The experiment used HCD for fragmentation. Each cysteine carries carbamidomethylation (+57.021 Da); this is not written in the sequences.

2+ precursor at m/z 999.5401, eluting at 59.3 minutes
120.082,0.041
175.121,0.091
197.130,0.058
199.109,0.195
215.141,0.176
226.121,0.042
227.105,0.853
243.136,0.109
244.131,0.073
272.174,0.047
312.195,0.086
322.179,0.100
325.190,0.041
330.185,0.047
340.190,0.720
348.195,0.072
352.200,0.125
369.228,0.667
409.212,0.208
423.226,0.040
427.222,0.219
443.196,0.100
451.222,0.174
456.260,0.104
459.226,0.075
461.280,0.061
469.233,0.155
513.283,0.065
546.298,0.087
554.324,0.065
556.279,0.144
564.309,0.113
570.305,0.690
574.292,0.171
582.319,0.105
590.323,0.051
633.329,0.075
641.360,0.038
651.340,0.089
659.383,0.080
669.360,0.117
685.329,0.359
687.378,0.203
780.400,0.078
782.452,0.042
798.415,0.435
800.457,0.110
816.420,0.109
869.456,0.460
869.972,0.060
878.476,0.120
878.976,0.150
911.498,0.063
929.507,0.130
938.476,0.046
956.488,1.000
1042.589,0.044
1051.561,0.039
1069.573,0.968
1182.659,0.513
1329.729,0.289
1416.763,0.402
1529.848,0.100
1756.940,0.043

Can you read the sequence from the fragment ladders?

Since the precursor at m/z 999.5401 has charge 2+, its neutral mass is 1997.066 Da.

y series from the C-terminal end, starting value H2O + H+ (19.018):
y1 175.121: +156.103 = R
y2 272.174: +97.053 = P
y3 369.228: +97.054 = P
y4 456.260: +87.032 = S
y5 513.283: +57.023 = G
y6 570.305: +57.022 = G
y7 685.329: +115.024 = D
y8 798.415: +113.086 = L/I
y9 869.456: +71.041 = A
y10 956.488: +87.032 = S
y11 1069.573: +113.085 = L/I
y12 1182.659: +113.086 = L/I
y13 1329.729: +147.070 = F
y14 1416.763: +87.034 = S
y15 1529.848: +113.085 = L/I
From the final y ion to the full peptide (MH+): 468.22 = an unresolved gap

b ladder, starting at 1.007 for a proton, read from the N-terminus:
b2 243.136: +242.129 = a gap that fits E + L/I, or K + N (order open)
b3 340.190: +97.054 = P
b4 469.233: +129.043 = E
b5 582.319: +113.086 = L/I
b7 816.420: +234.101 = a gap that fits A + Y, or F + S, or H + P (order open)
b8 929.507: +113.087 = L/I
b9 1042.589: +113.082 = L/I

Reading, N- to C-terminus: <242.129>PELSFLLSALDGGSPPR (unresolved stretches are given as masses). Read L as L or I.

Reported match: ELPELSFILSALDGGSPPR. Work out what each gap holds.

EL accounts for the 242.129 gap (calc. 242.127).
The peptide's calculated mass is 1997.047 Da.

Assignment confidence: confident
Fragment annotation:
175.121 → y1 +R
272.174 → y2 +P
369.228 → y3 +P
456.260 → y4 +S
513.283 → y5 +G
570.305 → y6 +G
685.329 → y7 +D
798.415 → y8 +L
869.456 → y9 +A
956.488 → y10 +S
1069.573 → y11 +L
1182.659 → y12 +I
1329.729 → y13 +F
1416.763 → y14 +S
1529.848 → y15 +L
878.476 → y17^2+ +PE
243.136 → b2 +EL
340.190 → b3 +P
469.233 → b4 +E
582.319 → b5 +L
816.420 → b7 +SF
929.507 → b8 +I
1042.589 → b9 +L
352.200 → y3-NH3
780.400 → y8-H2O
938.476 → y10-H2O
1051.561 → y11-H2O
322.179 → b3-H2O
451.222 → b4-H2O
564.309 → b5-H2O
651.340 → b6-H2O
911.498 → b8-H2O
215.141 → a2
312.195 → a3
554.324 → a5
199.109 → int. PE-CO
227.105 → int. PE
330.185 → int. LSF-H2O
348.195 → int. LSF
427.222 → int. PELS
461.280 → int. LSFI
574.292 → int. PELSF
687.378 → int. PELSFI
120.082 → imm(F)
878.976 → y17^2+ isotope